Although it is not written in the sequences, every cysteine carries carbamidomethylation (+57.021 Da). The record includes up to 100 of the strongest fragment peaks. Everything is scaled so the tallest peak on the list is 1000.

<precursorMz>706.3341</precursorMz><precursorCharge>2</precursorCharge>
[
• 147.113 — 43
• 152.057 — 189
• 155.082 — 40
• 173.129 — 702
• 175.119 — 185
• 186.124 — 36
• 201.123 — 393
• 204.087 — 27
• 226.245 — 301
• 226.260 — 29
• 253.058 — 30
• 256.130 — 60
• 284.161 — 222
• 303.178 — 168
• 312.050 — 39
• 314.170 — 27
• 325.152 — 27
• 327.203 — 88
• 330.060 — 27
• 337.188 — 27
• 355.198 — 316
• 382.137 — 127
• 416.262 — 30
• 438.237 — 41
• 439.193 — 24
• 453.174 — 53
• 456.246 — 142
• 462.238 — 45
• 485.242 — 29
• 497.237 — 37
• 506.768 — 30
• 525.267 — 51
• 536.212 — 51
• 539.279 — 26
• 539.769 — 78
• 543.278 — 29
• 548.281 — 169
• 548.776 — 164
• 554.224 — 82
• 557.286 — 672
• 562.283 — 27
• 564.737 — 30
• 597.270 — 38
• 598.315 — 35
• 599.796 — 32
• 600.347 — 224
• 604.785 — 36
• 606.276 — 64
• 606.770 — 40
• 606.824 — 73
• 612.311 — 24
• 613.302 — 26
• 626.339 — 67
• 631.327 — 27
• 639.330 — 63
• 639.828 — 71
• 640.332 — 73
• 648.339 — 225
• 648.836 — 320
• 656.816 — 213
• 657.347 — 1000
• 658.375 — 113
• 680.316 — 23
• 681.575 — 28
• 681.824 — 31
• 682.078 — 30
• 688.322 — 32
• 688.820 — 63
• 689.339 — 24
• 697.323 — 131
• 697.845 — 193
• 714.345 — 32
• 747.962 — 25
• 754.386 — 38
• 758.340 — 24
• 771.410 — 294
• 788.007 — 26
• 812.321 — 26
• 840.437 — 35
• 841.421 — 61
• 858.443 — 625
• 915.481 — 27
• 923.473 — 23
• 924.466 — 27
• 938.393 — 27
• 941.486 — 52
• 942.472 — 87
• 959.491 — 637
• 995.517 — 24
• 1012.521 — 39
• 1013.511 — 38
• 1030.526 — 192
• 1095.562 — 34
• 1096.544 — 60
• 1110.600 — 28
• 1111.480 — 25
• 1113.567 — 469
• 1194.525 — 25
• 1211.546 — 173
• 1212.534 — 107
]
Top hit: TVT(ph)ATSNGPSLQR
Match probability: 99%
Competing matches: none
Formula: C54H95N18O24P | Share of listed intensity explained: 66% | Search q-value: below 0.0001 | Neutral mass: 1410.654 Da
Marked peaks:
internal GP: 155.082
a2: 173.129
y1: 175.119
b2: 201.123
internal T(ph)A: 253.058
b3-H3PO4: 284.161
y2: 303.178
b4-H3PO4: 355.198
b3: 382.137
y3: 416.262
b4: 453.174
b5-H3PO4: 456.246
y10-H2O++: 506.768
b5-H2O: 536.212
b6-H3PO4: 543.278
b5: 554.224
y11-H3PO4++: 557.286
y11-H2O++: 597.270
y5: 600.347
y11++: 606.276
y12-H3PO4++: 606.824
p-H3PO4++: 657.347
p-H2O++: 697.323
b8-H3PO4: 714.345
y7-NH3: 754.386
y7: 771.410
b8: 812.321
y8-H2O: 840.437
y8-NH3: 841.421
y8: 858.443
y9-H2O: 941.486
y9-NH3: 942.472
y9: 959.491
y10-H2O: 1012.521
y10-NH3: 1013.511
y10: 1030.526
y11-H3PO4: 1113.567
y11-NH3: 1194.525
y11: 1211.546

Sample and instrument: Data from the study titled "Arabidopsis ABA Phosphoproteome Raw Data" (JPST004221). Sample from Arabidopsis thaliana. Sample conditions: strain: Col-0; genotype: wild type; material: shoot; treatment: abscisic acid (ABA); dose: 50 µM; time: 90 min; extract: phosphopeptide enrichment (HAMMOC). Proteins were proteolysed with trypsin. Data were collected with HCD fragmentation on Q Exactive.